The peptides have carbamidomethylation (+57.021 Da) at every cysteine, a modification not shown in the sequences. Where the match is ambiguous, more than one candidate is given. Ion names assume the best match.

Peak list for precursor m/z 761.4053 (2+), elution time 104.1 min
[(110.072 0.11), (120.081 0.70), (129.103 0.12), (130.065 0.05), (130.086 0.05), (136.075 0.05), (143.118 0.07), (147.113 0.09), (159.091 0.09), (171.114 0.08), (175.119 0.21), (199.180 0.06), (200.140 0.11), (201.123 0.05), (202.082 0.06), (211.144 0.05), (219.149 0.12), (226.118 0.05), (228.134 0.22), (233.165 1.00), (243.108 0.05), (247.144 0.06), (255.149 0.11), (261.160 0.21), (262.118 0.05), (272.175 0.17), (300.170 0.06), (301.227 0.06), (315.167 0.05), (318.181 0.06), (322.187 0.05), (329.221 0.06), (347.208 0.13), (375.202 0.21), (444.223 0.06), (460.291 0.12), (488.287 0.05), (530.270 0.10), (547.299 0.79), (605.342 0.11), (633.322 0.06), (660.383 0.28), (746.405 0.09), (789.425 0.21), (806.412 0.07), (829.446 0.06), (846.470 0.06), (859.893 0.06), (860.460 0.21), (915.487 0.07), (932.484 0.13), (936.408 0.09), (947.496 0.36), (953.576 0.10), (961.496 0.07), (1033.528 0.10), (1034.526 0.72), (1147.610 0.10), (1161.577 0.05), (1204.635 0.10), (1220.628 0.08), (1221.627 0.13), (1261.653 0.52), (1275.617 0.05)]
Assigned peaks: [(175.119, "y1 +R"), (322.187, "y2 +F"), (547.299, "y4 +PQ"), (660.383, "y5 +I"), (789.425, "y6 +E"), (860.460, "y7 +A"), (947.496, "y8 +S"), (1034.526, "y9 +S"), (1147.610, "y10 +L"), (1204.635, "y11 +G"), (1261.653, "y12 +G"), (261.160, "b2 +FI"), (318.181, "b3 +G"), (375.202, "b4 +G"), (488.287, "b5 +L"), (530.270, "y4-NH3"), (300.170, "b3-H2O"), (233.165, "a2"), (347.208, "a4"), (460.291, "a5"), (143.118, "internal-IG-CO"), (171.114, "internal-IG"), (201.123, "internal-LS"), (211.144, "internal-IP"), (226.118, "internal-PQ"), (228.134, "internal-IGG"), (315.167, "internal-GGLS"), (120.081, "immonium F")]
Candidate peptides:
1. FIGGLSSAEIPQFR, firm
Mods: none
Elemental formula: C70H108N18O20
Precursor error: -1.8 ppm
Intensity explained: 70%
Protein: Dihydropyrimidine dehydrogenase [NADP(+)] (NEMVEDRAFT_v1g190441, A7SJG5)
Location: 221-234
Protein's organism: Nematostella vectensis
Precursor neutral mass: 1520.796 Da

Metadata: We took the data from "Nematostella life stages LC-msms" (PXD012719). The sample originates from Nematostella vectensis. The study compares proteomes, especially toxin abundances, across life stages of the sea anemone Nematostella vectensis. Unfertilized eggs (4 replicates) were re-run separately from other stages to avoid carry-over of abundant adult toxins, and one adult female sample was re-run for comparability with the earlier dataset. enzyme=trypsin. Run on Q Exactive, fragmented with HCD.